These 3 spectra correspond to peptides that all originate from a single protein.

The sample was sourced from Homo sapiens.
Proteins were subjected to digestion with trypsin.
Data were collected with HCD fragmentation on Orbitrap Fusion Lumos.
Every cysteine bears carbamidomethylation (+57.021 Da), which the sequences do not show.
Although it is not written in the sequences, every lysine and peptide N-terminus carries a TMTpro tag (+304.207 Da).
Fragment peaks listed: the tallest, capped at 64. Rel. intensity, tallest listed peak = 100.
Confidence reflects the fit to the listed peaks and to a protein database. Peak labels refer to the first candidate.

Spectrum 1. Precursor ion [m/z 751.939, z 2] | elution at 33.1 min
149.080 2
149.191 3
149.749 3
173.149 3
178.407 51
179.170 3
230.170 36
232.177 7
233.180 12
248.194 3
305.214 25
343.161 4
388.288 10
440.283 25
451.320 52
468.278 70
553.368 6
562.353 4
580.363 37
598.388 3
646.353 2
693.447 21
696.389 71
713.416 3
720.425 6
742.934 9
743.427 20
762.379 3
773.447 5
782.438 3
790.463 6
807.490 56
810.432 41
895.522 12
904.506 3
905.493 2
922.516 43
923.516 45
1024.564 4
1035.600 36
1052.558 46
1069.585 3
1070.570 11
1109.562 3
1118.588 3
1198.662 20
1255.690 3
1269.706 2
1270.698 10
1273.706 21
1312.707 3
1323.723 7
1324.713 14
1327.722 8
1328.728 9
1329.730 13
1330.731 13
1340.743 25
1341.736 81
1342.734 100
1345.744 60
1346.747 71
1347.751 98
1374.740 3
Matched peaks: 305.214 -> whole tag | 343.161 -> internal IDN | 440.283 -> a1 | 451.320 -> y1 | 468.278 -> b1 | 553.368 -> a2 | 562.353 -> y2-18 | 580.363 -> y2 | 693.447 -> y3 | 696.389 -> b3 | 742.934 -> p-18^2+ | 743.427 -> p-17^2+ | 782.438 -> a4 | 790.463 -> y4-17 | 807.490 -> y4 | 810.432 -> b4 | 895.522 -> a5 | 904.506 -> y5-18 | 922.516 -> y5 | 923.516 -> b5 | 1024.564 -> a6 | 1035.600 -> y6 | 1052.558 -> b6
Likeliest peptide: YIDNLEK, confident, 99%

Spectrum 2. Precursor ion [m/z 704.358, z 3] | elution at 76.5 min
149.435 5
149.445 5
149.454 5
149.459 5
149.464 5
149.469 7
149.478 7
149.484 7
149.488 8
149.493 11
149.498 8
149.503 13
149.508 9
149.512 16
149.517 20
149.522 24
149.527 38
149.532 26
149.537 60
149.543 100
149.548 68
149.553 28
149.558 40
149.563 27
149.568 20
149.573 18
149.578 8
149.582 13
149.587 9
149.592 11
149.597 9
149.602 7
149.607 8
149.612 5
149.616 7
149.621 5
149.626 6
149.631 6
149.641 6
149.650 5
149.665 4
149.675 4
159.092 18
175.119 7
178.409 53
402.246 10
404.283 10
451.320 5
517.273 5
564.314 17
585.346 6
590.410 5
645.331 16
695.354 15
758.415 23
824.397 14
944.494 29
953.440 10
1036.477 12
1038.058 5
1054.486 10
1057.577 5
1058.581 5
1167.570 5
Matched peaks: 159.092 -> immonium W | 175.119 -> y1 | 402.246 -> y3 | 404.283 -> b1 | 517.273 -> y4 | 564.314 -> b2 | 645.331 -> y5 | 695.354 -> b3 | 758.415 -> y6 | 824.397 -> b4 | 944.494 -> y7 | 953.440 -> b5 | 1036.477 -> b6-18 | 1054.486 -> b6 | 1057.577 -> y8 | 1058.581 -> y8 13C | 1167.570 -> b7
Likeliest peptide: VCMEETLWLQDNIR, confident, 99%

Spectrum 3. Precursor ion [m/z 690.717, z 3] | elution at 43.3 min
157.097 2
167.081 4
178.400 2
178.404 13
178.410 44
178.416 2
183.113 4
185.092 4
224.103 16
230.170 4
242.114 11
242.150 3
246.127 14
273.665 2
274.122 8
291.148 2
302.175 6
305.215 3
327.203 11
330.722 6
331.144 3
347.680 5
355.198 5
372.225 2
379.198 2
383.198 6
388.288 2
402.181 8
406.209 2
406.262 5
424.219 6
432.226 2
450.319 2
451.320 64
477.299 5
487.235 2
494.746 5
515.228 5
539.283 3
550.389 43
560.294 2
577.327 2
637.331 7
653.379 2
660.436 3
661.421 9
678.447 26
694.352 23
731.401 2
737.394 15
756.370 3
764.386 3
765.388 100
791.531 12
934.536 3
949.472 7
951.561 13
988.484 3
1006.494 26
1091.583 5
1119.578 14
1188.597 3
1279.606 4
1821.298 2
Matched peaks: 157.097 -> internal PS-28 | 167.081 -> internal PS-18 | 185.092 -> internal PS | 224.103 -> internal PSG-18 | 242.114 -> internal PSG | 242.150 -> internal LQ | 246.127 -> internal IC-28 | 274.122 -> internal IC | 305.215 -> whole tag | 331.144 -> internal GIC | 355.198 -> internal PSGI | 402.181 -> internal CLQ | 406.262 -> b1 | 451.320 -> y1 | 477.299 -> b2 | 515.228 -> internal PSGIC | 550.389 -> y2 | 637.331 -> b3 | 653.379 -> y9^2+ | 660.436 -> y3-18 | 661.421 -> y3-17 | 678.447 -> y3 | 694.352 -> b4 | 737.394 -> a5 | 765.388 -> b5 | 791.531 -> y4 | 934.536 -> y5-17 | 949.472 -> b7 | 951.561 -> y5 | 988.484 -> b8-18 | 1006.494 -> b8 | 1091.583 -> a9 | 1119.578 -> b9 | 1279.606 -> b10
Likeliest peptide: TACGAPSGICLQVK, confident, 99%

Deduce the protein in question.
Integrin alpha-6 (ITGA6, P23229).

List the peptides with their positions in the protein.
TACGAPSGICLQVK (526-539), VCMEETLWLQDNIR (600-613), YIDNLEK (1110-1116).

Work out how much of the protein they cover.
Coverage = 35/1130 residues = 3%.